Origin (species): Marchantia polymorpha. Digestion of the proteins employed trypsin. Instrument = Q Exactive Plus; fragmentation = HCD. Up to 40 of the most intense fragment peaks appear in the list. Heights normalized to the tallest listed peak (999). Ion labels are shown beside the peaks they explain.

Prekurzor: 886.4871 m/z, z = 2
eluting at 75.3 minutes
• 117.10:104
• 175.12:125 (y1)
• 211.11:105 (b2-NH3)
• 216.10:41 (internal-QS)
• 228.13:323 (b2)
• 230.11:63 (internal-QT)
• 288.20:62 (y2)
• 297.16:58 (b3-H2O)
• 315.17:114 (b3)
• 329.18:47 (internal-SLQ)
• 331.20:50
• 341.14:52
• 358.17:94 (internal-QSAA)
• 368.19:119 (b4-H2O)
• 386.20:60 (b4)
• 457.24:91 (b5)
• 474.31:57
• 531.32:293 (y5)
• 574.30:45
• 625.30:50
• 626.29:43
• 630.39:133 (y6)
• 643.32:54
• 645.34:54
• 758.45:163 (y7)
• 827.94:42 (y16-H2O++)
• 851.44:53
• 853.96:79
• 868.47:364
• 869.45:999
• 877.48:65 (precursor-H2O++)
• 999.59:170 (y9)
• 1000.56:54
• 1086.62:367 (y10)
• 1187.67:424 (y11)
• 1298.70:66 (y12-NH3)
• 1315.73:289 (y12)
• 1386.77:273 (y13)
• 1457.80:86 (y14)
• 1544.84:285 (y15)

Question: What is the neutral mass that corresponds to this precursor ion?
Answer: 1770.960 Da; that is (m/z − 1.00728) times 2.

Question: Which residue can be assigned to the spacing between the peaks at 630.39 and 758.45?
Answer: The peaks are 128.06 apart, matching glutamine (Q) with residue mass 128.06.

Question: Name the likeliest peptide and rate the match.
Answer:
1. VQSAAQTSLQQVGSVIR (0.99)

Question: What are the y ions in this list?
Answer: y1, y2, y5, y6, y7, y9, y10, y11, y12, y13, y14 and y15.

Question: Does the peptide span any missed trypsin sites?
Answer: Count: 0.

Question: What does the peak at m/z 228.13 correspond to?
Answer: The ion b2 gives the peak at m/z 228.13; it corresponds to the first 2 residues (VQ), charge 1+.

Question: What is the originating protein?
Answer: TOG domain-containing protein (Mp_6g12110, A0AAF6BR48), residues 1521 to 1537 (not unique: other genes encoding it, 1).